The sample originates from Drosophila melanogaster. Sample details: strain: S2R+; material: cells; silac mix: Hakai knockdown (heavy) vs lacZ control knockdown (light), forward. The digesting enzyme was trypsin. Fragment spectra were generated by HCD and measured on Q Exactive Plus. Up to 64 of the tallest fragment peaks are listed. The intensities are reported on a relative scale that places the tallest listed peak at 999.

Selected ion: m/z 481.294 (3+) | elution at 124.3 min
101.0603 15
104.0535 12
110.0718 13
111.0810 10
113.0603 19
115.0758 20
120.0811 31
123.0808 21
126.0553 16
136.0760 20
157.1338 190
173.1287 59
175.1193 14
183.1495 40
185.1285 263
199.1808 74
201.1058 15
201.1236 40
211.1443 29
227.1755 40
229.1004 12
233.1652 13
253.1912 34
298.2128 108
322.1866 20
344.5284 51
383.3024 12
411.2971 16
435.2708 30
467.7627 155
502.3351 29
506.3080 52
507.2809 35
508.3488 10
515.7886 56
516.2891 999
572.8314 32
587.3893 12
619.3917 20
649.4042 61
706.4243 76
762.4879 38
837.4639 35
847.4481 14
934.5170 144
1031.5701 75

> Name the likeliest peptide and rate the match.
LAILPPMSLALHR[Label:13C(6)15N(4)]
Match probability: 99%
Competing matches: none in contention

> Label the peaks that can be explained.
104.0535 immonium M, 110.0718 immonium H, 157.1338 a2, 173.1287 int. SL-CO, 183.1495 int. LP-CO, 185.1285 b2, 199.1808 int. IL-CO, 201.1058 int. PM-CO, 201.1236 int. SL, 211.1443 int. LP, 227.1755 int. IL, 229.1004 int. PM, 298.2128 b3, 322.1866 y2, 383.3024 a4, 411.2971 b4, 435.2708 y3, 467.7627 y8++, 506.3080 y4, 507.2809 y9-H2O++, 508.3488 b5, 516.2891 y9++, 572.8314 y10++, 587.3893 b6-H2O, 619.3917 y5, 706.4243 y6, 837.4639 y7, 934.5170 y8, 1031.5701 y9

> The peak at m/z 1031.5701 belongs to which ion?
m/z 1031.5701 is y9: the last 9 residues (PPMSLALHR), charge 1+.